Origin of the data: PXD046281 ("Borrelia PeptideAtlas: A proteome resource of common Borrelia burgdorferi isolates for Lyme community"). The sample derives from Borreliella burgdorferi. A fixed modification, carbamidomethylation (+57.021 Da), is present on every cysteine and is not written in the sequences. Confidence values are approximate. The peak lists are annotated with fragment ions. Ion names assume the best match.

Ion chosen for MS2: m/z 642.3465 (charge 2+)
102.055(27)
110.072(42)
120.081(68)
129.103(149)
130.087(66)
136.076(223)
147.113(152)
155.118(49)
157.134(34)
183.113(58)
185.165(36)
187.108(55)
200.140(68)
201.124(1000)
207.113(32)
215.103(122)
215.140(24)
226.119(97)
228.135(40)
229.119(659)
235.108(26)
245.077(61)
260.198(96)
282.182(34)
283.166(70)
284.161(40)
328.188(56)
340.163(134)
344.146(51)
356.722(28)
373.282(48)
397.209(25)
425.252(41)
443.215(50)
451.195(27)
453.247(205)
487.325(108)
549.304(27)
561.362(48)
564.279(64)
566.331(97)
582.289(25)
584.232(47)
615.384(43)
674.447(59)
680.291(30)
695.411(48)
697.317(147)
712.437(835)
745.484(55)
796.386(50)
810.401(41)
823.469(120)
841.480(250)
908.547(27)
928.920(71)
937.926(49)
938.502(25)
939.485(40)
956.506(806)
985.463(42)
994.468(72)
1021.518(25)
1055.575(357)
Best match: unidentified